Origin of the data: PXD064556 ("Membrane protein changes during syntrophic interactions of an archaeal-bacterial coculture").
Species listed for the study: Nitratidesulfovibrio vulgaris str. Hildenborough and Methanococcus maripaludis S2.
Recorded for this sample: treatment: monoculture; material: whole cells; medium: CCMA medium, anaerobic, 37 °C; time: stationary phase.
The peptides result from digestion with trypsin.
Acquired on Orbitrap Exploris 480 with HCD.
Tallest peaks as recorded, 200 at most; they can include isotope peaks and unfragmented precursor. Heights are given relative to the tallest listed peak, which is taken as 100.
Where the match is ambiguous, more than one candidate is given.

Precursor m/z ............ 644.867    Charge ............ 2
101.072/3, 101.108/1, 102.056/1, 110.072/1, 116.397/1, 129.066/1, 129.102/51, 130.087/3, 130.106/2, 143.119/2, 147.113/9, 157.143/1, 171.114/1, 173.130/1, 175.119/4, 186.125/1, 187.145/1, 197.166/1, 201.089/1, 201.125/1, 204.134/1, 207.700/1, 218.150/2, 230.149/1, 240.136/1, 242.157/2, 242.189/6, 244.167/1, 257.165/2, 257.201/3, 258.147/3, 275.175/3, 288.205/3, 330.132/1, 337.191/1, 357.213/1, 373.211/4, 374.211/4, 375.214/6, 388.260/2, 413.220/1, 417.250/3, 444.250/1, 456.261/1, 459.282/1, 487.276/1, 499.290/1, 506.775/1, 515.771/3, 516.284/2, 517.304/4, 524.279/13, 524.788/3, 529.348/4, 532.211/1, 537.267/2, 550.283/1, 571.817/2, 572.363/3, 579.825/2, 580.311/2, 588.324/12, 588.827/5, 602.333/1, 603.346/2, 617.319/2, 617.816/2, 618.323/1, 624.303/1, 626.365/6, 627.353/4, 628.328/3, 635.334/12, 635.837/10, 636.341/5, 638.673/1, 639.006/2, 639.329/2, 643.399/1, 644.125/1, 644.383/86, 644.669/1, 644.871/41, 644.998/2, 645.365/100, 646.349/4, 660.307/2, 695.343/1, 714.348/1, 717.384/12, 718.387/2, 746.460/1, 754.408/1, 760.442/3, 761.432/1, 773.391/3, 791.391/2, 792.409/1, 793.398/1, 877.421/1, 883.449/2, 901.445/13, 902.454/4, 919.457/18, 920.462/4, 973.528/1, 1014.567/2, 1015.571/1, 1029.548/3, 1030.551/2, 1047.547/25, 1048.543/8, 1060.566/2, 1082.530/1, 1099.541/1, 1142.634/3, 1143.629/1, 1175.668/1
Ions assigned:
- immonium Q, 101.072
- immonium K, 101.108
- immonium E, 102.056
- y1-H2O, 129.102
- y1-NH3, 130.087
- y1-H2O 13C, 130.106
- y1, 147.113
- internal AE, 201.089
- b2, 242.189
- y2-H2O, 257.165
- internal KK, 257.201
- y2-NH3, 258.147
- y2, 275.175
- internal AEE, 330.132
- y3, 388.260
- y4-H2O, 499.290
- y8-NH3²⁺, 515.771
- y4, 517.304
- y8²⁺, 524.279
- internal W(ox)AEE, 532.211
- b9²⁺, 571.817
- b4, 572.363
- y9-NH3²⁺, 579.825
- y9²⁺, 588.324
- y9²⁺ 13C, 588.827
- b5-NH3, 626.365
- y5-H2O, 628.328
- precursor²⁺, 644.871
- y6, 717.384
- y6 13C, 718.387
- y7-H2O, 901.445
- y7-H2O 13C, 902.454
- y7, 919.457
- y7 13C, 920.462
- b8, 1014.567
- b8 13C, 1015.571
- y8-H2O, 1029.548
- y8-H2O 13C, 1030.551
- y8, 1047.547
- y8 13C, 1048.543
- b9, 1142.634
- b9 13C, 1143.629
- y9, 1175.668
Suggested sequence: IKKW(ox)AEELQK (90%)
Molecular formula: C59H97N15O17; Calculated mass: 1287.7187 Da; Explained intensity: 46%; Bonds covered: 8 of 9; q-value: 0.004; Species: Methanococcus maripaludis